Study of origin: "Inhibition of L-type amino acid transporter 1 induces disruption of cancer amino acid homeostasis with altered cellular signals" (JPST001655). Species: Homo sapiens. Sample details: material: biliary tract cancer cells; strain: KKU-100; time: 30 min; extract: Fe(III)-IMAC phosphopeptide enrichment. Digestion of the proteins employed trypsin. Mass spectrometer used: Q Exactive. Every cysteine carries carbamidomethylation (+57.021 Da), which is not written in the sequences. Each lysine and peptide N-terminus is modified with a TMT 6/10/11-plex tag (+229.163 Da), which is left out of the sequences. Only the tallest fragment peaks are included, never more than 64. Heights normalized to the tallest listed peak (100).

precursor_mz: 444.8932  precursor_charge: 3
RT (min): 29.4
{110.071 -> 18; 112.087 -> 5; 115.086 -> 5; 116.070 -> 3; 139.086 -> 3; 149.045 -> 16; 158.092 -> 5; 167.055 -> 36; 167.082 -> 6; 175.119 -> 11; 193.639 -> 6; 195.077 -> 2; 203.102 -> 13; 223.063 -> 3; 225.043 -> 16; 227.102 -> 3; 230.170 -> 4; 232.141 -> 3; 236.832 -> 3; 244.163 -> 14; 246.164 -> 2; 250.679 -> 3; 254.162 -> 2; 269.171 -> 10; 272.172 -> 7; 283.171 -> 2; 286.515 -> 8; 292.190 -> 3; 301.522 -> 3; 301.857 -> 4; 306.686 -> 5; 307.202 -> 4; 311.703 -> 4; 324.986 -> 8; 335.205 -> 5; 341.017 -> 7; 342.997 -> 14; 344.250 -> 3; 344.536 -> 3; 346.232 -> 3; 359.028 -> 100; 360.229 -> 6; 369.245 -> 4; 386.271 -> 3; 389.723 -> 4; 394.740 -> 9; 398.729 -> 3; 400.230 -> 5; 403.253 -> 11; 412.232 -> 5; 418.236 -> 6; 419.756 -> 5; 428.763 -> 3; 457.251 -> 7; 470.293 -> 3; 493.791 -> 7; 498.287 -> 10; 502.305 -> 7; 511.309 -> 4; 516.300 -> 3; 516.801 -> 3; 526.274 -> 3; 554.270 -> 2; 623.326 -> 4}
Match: REPPS(+79.97)PQGR (very likely)
PTMs: phosphorylation on S5 | Formula: C50[13C]4H91N17[15N]O19P | Calculated mass: 1331.6550 Da | Precursor error: +2.1 ppm | Intensity explained: 15% | Cleavages seen: 5 of 8 | Taxon: Homo sapiens | Measured neutral mass: 1331.658 Da
Fragment assignments: 112.087 Imm-R-NH3 | 158.092 y1-NH3 | 175.119 y1 | 193.639 b1++ | 230.170 whole tag | 232.141 y2 | 306.686 b3++ | 386.271 b1 | 389.723 b5-H3PO4++ | 412.232 precursor-H3PO4+++ | 457.251 y4 | 498.287 b2-NH3 | 526.274 y5-H3PO4 | 623.326 y6-H3PO4